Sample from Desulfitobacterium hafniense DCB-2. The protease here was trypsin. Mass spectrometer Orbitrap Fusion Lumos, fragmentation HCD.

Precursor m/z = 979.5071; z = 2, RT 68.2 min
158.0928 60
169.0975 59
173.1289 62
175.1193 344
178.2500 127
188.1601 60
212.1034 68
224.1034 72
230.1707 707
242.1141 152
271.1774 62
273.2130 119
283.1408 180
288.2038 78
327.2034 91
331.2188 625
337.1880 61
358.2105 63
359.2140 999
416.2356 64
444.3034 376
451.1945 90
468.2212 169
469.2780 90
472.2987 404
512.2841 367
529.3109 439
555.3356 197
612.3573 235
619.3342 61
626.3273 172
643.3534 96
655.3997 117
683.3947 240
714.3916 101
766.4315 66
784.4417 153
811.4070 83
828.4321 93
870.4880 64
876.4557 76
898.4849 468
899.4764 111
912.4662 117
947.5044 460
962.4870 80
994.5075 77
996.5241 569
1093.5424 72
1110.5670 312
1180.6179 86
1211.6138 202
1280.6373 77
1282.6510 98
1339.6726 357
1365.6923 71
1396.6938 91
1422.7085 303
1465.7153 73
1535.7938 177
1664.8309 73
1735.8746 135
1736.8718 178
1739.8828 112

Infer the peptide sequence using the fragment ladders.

Precursor m/z 979.5071, charge 2+, neutral mass 1957.000 Da.

Beginning at water plus a proton (19.018), read the y ions from the C-terminus:
y1 175.1193: +156.1015 = R
y2 288.2038: +113.0845 = L/I
y? 529.3109: +241.1071 = an unread stretch
y? 643.3534: +114.0425 = N
y? 714.3916: +71.0382 = A
y? 828.4321: +114.0405 = N
y? 899.4764: +71.0443 = A
y? 996.5241: +97.0477 = P
y? 1110.5670: +114.0429 = N
y? 1211.6138: +101.0468 = T
y? 1282.6510: +71.0372 = A
y? 1339.6726: +57.0216 = G
MH+ exceeds the last y ion by 618.33, corresponding to an unread stretch

For the b series, read from the N-terminus and start from a proton (1.007):
b1 359.2140: +358.2067 = E with the terminal +229.16
b2 472.2987: +113.0847 = L/I
b3 619.3342: +147.0355 = M(+15.99)
b? 962.4870: +343.1528 = an unread stretch

That gives (tmt)-ELM(ox)GATNPANAN[241.1071 Da]LR; these steps do not settle the rest. L = Leu or Ile.

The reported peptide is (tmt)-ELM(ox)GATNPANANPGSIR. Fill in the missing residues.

Gap 241.1071 -> PGS (241.106)
The peptide's calculated mass is 1956.989 Da.

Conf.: very high, 99%
Peak assignments: 158.0928 = y1-NH3; 169.0975 = internal-PA; 175.1193 = y1; 212.1034 = internal-NP; 224.1034 = internal-PGS-H2O; 230.1707 = whole tag; 242.1141 = internal-PGS; 271.1774 = y2-NH3; 283.1408 = internal-NPA; 288.2038 = y2; 331.2188 = a1; 358.2105 = y3-NH3; 359.2140 = b1; 444.3034 = a2; 468.2212 = internal-PANAN; 472.2987 = b2; 512.2841 = y5-NH3; 529.3109 = y5; 555.3356 = b3-CH4SO; 612.3573 = b4-CH4SO; 619.3342 = b3; 626.3273 = y6-NH3; 643.3534 = y6; 683.3947 = b5-CH4SO; 714.3916 = y7; 784.4417 = b6-CH4SO; 811.4070 = y8-NH3; 828.4321 = y8; 898.4849 = b7-CH4SO; 899.4764 = y9; 947.5044 = p-CH4SO²⁺; 962.4870 = b7; 996.5241 = y10; 1093.5424 = y11-NH3; 1110.5670 = y11; 1180.6179 = b10-CH4SO; 1211.6138 = y12; 1282.6510 = y13; 1339.6726 = y14; 1365.6923 = b12-CH4SO; 1422.7085 = y15-CH4SO; 1535.7938 = y16-CH4SO